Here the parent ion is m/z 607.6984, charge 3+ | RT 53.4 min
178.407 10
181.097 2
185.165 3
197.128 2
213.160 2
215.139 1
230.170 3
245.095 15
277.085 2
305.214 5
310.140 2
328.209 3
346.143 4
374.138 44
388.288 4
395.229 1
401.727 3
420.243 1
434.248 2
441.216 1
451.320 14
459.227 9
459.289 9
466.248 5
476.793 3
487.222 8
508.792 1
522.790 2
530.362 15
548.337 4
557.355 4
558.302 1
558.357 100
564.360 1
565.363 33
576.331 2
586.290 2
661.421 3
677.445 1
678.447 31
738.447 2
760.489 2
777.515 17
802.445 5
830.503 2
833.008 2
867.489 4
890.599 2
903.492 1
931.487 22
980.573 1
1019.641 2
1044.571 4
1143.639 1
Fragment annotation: 451.320: y1 +K[TMTpro]; 565.363: y2 +N; 678.447: y3 +L; 777.515: y4 +V; 890.599: y5 +I; 1019.641: y6 +E; 459.289: b2 +[TMTpro]-PG; 558.357: b3 +V; 802.445: b5 +PM[Oxidation]; 931.487: b6 +E; 1044.571: b7 +I; 1143.639: b8 +V; 548.337: y2-17; 661.421: y3-17; 760.489: y4-17; 738.447: b5-64; 867.489: b6-64; 980.573: b7-64; 530.362: a3; 903.492: a6; 185.165: internal IV-28; 197.128: internal VP; 213.160: internal IV; 245.095: internal PM[Oxidation]; 277.085: internal M[Oxidation]E; 374.138: internal PM[Oxidation]E; 487.222: internal PM[Oxidation]EI; 586.290: internal PM[Oxidation]EIV; 305.214: cleaved tag
Candidates: {"[TMTpro]-PGVPM[Oxidation]EIVLNK[TMTpro]": "99%"}
Error: +0.4 ppm | Intensity explained: 83% | Cleavages seen: 8 of 10 | Protein: Hypoxia up-regulated protein 1 (HYOU1, Q9Y4L1) | Residues: 52-62 | Precursor neutral mass: 1820.073 Da

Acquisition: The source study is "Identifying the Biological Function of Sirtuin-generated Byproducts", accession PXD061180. The biological material was derived from Homo sapiens. Experimental condition: strain: HCT116; material: cell lysate; extract: soluble fraction after 48-58 °C heat gradient; multiplexed treatments: water control, O-acetyl-ADP-ribose, ADP-ribose, nicotinamide, NAD, AMP (1 mM each). Enzyme: trypsin. Precursors were fragmented using HCD; instrument: Orbitrap Fusion Lumos.